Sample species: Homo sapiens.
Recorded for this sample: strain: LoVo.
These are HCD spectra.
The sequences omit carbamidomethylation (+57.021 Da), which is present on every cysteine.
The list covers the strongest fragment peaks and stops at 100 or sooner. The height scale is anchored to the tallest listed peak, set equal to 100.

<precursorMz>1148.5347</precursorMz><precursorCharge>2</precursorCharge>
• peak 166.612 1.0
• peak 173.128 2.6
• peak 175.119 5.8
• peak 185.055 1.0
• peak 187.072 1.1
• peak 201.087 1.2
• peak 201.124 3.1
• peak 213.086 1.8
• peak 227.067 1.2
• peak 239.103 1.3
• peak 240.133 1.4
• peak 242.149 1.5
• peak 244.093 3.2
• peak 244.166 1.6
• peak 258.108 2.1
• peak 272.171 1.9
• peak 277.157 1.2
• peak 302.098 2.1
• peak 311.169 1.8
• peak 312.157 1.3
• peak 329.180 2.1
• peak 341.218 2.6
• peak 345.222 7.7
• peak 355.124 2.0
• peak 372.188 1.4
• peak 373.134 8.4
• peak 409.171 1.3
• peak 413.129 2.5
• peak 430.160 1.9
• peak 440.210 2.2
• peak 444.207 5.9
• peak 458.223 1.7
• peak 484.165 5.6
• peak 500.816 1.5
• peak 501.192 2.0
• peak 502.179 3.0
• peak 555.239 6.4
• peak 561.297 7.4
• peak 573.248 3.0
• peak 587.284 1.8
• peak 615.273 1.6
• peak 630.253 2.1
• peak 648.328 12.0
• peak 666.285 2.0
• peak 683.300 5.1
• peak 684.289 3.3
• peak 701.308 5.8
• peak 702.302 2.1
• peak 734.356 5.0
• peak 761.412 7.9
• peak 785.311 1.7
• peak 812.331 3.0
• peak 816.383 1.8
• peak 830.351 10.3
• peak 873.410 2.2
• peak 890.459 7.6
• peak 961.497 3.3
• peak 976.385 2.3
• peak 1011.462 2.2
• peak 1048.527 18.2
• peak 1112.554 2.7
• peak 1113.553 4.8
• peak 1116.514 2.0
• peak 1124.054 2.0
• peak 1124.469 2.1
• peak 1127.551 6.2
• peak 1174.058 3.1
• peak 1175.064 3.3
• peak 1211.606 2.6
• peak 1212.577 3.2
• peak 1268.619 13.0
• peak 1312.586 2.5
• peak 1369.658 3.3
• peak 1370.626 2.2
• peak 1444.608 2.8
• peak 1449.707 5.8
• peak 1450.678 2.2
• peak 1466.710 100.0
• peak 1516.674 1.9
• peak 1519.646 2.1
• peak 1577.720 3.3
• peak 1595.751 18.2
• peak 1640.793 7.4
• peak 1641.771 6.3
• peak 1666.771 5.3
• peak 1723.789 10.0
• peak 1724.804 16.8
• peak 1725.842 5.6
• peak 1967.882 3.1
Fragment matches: 173.128 a2, 175.119 y1, 187.072 int(EG), 201.087 int(AE), 201.124 b2, 242.149 int(LQ), 244.093 int(QD), 258.108 int(EGA), 302.098 int(DEG), 311.169 b3-H2O, 312.157 b3-NH3, 329.180 b3, 345.222 y3, 355.124 int(QDE-H2O), 373.134 int(QDE), 409.171 int(TGYS), 444.207 b4, 555.239 b5-H2O, 561.297 y5, 573.248 b5, 648.328 y6, 683.300 b7-H2O, 684.289 b7-NH3, 701.308 b7, 761.412 y7, 812.331 b8-H2O, 830.351 b8, 890.459 y8, 961.497 y9, 1048.527 y10, 1268.619 y12, 1369.658 y13, 1466.710 y14, 1577.720 y15-H2O, 1595.751 y15, 1666.771 y16, 1723.789 y17, 1724.804 y17 isotope, 1967.882 y19
Possible sequences: {"SLQDEGAEPTGYSAELSSEGIR": "99%"}
Molecular formula: C95H150N26O40
Calculated monoisotopic mass: 2295.0503 Da
Error: +2.0 ppm
Intensity explained: 71%
From protein: Ezrin (EZR, P15311)
Location: 488-509
Neutral mass: 2295.055 Da